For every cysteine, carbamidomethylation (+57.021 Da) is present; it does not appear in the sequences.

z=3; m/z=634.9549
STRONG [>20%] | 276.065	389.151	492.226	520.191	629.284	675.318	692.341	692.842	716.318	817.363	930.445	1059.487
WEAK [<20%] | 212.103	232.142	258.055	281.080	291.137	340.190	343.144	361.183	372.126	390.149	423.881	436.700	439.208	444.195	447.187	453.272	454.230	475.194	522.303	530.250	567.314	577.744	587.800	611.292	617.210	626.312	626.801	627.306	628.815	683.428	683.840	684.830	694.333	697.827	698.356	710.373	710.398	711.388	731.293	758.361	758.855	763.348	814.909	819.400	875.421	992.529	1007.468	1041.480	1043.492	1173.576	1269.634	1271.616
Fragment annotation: no assignments
Candidate: not identified
Observed mass: 1901.843 Da

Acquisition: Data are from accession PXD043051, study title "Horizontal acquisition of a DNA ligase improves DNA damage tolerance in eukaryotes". The biological material was derived from Adineta vaga. Recorded for this sample: material: whole animal soluble protein extract. The proteins had been digested by trypsin. Acquired on timsTOF Pro.